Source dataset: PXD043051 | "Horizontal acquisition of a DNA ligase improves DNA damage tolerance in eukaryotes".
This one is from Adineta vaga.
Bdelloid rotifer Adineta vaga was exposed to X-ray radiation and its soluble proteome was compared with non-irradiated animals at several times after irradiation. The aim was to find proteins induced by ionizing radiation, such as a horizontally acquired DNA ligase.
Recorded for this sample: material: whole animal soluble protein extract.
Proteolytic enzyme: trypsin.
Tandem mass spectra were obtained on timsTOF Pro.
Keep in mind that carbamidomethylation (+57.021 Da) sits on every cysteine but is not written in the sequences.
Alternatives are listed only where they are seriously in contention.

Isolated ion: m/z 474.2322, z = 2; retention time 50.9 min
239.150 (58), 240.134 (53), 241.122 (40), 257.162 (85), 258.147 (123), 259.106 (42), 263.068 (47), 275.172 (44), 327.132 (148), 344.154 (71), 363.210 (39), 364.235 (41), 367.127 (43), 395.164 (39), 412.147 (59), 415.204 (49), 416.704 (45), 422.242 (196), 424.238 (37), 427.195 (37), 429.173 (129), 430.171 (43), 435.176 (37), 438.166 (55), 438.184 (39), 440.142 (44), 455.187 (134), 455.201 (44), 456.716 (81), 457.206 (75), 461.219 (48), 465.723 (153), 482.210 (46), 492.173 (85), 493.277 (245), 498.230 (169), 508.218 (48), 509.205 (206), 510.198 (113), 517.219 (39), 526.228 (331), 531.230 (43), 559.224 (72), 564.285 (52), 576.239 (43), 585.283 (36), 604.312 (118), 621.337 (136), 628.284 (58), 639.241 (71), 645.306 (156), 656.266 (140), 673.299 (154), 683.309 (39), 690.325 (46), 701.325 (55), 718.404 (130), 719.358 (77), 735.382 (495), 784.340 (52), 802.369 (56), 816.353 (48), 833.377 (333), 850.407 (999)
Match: PDNQAFQK
Confidence in the match: almost certain
Modified residues: none | Chemical formula: C41H62N12O14 | Precursor mass error: -1.1 ppm | Bonds covered: 6 of 7 | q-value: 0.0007 | Residues the ladder does not order: Q7-K8
Ions assigned: 850.407 (y7) | 735.382 (y6) | 833.377 (y7-NH3) | 526.228 (b5) | 493.277 (y4) | 509.205 (b5-NH3) | 422.242 (y3) | 498.230 (a5) | 645.306 (a6) | 673.299 (b6) | 465.723 (p-NH3++) | 327.132 (b3) | 656.266 (b6-NH3) | 621.337 (y5) | 455.187 (b4) | 429.173 (int(DNQA)) | 258.147 (y2-NH3) | 604.312 (y5-NH3) | 257.162 (y2-H2O) | 438.166 (b4-NH3) | 784.340 (b7-NH3) | 461.219 (int(NQAF)) | 508.218 (b5-H2O) | 416.704 (y7-H2O++) | 275.172 (y2) | 427.195 (a4)